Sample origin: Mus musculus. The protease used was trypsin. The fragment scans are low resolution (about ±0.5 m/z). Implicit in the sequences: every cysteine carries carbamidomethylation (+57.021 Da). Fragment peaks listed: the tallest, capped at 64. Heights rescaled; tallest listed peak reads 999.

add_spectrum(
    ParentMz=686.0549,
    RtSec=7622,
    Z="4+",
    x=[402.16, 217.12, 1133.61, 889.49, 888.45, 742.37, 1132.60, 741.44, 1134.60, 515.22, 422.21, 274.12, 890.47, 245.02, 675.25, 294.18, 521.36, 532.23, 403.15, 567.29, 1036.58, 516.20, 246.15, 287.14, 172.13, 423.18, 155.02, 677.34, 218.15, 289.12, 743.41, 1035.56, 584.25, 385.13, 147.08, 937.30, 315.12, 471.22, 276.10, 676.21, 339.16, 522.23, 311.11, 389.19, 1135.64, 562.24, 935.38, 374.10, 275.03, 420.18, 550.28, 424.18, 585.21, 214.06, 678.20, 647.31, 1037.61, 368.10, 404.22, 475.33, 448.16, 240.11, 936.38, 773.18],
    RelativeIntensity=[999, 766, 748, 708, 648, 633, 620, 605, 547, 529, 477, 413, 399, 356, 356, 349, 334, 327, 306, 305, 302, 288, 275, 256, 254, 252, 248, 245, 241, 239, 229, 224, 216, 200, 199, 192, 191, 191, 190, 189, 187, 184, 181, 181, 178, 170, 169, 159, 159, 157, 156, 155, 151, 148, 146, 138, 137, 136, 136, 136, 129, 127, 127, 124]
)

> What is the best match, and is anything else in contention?
- LCQLCPGCGCSSTQPFFGYVGAFK (prob. 99%)

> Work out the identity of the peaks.
147.08 [y1] | 274.12 [b2] | 294.18 [y2] | 374.10 [a3] | 385.13 [b3-17] | 402.16 [b3] | 403.15 [b3+i] | 422.21 [y4] | 515.22 [b4] | 521.36 [y5] | 647.31 [a5 or b11^2] | 675.25 [b5] | 676.21 [b5+i] | 741.44 [y7 or b13^2] | 888.45 [y8] | 1035.56 [y9] | 1132.60 [y10]

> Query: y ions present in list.
y1, y2, y4, y5, y8, y9 and y10.

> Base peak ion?
The ion b3 accounts for m/z 402.16: the first 3 residues (LCQ), charge 1+.

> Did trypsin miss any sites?
Count: 0.

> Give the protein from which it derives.
Serotransferrin (Tf, Q921I1), residues 189 to 212; the same sequence is also encoded elsewhere (other genes: 1).